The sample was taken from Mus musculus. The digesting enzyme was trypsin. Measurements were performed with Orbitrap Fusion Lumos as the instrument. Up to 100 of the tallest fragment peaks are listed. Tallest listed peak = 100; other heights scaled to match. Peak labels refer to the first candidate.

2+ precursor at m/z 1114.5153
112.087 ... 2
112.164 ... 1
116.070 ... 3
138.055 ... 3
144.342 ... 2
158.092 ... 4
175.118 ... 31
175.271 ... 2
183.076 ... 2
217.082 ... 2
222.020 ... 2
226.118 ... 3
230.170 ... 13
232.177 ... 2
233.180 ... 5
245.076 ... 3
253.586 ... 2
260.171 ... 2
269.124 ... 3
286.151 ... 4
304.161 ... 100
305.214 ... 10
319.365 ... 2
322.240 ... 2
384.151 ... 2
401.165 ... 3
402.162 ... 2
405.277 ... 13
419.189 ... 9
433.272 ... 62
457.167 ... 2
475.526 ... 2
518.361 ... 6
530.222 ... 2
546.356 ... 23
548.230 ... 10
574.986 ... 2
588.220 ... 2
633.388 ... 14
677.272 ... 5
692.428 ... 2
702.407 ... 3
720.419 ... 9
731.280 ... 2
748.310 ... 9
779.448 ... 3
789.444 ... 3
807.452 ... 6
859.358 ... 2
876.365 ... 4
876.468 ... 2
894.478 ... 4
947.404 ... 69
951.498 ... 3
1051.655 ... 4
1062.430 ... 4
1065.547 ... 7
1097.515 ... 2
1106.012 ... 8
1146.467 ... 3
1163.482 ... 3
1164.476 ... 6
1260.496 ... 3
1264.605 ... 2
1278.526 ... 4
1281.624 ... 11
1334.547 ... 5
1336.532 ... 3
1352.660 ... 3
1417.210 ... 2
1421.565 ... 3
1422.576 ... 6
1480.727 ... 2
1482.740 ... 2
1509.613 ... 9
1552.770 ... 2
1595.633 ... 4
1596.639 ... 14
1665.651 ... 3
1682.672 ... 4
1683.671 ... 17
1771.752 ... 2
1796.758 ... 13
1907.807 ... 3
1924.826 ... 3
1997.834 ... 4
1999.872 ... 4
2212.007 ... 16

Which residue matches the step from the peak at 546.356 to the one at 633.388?
Between the peaks lies a gap of 87.032, matching serine (S), for which the residue mass is 87.032.

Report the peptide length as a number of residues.
18 amino acid residues.

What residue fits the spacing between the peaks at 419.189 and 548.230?
The observed gap, 129.041, agrees with the residue mass of glutamate (E), 129.043.

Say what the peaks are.
imm R-NH3 (112.087), y1-NH3 (158.092), y1 (175.118), internal-TD (217.082), internal-ED (245.076), y2-H2O (286.151), y2 (304.161), whole tag (305.214), y3-NH3 (402.162), a1 (405.277), y3 (419.189), b1 (433.272), a2 (518.361), y4-H2O (530.222), b2 (546.356), y4 (548.230), b3 (633.388), y5 (677.272), a4 (692.428), b4-H2O (702.407), b4 (720.419), y6-NH3 (731.280), y6 (748.310), b5-H2O (789.444), b5 (807.452), y7 (876.365), b6-H2O (876.468), b6 (894.478), y8 (947.404), b7 (951.498), y9 (1062.430), b8 (1065.547), y10 (1163.482), y11-NH3 (1260.496), b10-NH3 (1264.605), b10 (1281.624), y12 (1334.547), b11 (1352.660), y13 (1421.565), b12 (1480.727), y15 (1595.633), y16-NH3 (1665.651), y16 (1682.672)

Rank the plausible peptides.
[TMTpro]-QLSSSSGNTDAQAEEDER, probability 99%

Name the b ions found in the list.
b1, b2, b3, b4, b5, b6, b7, b8, b10, b11 and b12.

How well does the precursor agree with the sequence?
That is an error of 0.0 ppm, since the calculated m/z is 1114.5153.

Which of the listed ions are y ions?
y1, y2, y3, y4, y5, y6, y7, y8, y9, y10, y12, y13, y15 and y16.

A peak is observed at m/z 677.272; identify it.
The ion y5 gives the peak at m/z 677.272; it corresponds to the last 5 residues (EEDER), charge 1+.